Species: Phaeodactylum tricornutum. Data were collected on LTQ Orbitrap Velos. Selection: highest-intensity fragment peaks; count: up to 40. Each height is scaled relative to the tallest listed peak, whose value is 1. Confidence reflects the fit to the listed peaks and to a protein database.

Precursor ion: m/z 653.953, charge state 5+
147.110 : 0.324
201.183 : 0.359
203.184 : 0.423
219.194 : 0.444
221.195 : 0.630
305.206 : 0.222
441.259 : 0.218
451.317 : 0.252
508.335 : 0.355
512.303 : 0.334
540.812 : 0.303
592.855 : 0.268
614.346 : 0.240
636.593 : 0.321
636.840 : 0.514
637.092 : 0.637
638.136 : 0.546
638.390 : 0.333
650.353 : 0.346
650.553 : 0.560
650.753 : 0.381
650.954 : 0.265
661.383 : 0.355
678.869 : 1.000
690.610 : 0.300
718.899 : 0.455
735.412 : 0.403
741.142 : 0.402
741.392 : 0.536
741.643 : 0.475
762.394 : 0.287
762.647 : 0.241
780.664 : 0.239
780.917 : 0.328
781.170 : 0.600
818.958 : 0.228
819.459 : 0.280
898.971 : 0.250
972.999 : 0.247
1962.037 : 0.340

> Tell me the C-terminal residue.
Lysine, K.

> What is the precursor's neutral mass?
Result 3264.729 Da; calc: (m/z − 1.00728) × 5.

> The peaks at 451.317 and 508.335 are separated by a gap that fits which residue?
Measured gap 57.018 versus residue mass 57.021: a match to glycine (G).

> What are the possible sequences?
(itraq8)-GNK(itraq8)DGFEIC(cam)TVDHK(itraq8)EDGK(itraq8) (confidence 0.99)

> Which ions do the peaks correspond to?
678.869 = b7++; 650.553 = parent-NH3^5; 718.899 = y7++; 735.412 = b8++; 650.753 = parent-NH3^5 13C; 661.383 = y6++; 508.335 = y2+; 650.353 = parent-H2O^5; 512.303 = b4++; 540.812 = b5++; 819.459 = y9++ 13C; 592.855 = y5++; 650.954 = parent-NH3^5 13C2; 451.317 = y1+; 898.971 = y10++; 972.999 = b12++; 614.346 = b6++; 818.958 = y9++; 441.259 = y6+++